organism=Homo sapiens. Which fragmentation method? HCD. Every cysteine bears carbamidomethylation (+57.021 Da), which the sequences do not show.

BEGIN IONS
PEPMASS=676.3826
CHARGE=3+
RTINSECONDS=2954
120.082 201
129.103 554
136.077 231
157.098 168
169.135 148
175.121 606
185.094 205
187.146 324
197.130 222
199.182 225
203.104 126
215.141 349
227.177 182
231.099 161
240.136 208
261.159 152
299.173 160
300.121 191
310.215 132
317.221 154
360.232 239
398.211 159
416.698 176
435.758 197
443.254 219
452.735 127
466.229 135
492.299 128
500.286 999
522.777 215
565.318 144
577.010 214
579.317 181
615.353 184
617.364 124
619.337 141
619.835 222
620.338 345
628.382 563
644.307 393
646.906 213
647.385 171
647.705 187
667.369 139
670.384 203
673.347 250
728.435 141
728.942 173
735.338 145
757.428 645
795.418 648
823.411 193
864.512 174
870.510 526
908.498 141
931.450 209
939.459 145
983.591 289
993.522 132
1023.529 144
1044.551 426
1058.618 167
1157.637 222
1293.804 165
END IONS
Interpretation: SPDGSKYPVLLLEKPLDR
Reliability: almost certain, 99%
Close rivals: none close
Explained intensity: 53%
Bond coverage: 12 of 17
Protein: Protocadherin gamma-B1 (PCDHGB1, Q9Y5G3)
Location: 182-199
Protein's organism: Homo sapiens
Observed mass: 2026.126 Da
Marked peaks: 136.08 Imm-Y | 157.10 a2 | 169.14 int PV-CO | 175.12 y1 | 185.09 b2 | 197.13 int PV | 199.18 int LL-CO | 227.18 int LL | 300.12 b3 | 310.22 int PVL | 416.70 b8^2+ | 435.76 y7^2+ | 466.23 b9^2+ | 492.30 y8^2+ | 500.29 y4 | 522.78 b10^2+ | 579.32 b11^2+ | 628.38 y5 | 646.91 y11^2+ | 670.38 parent-H2O^3+ | 728.44 y12^2+ | 728.94 y12^2+ iso1 | 735.34 b7 | 757.43 y6 | 864.51 y15^2+ | 870.51 y7 | 931.45 b9 | 983.59 y8 | 1044.55 b10 | 1157.64 b11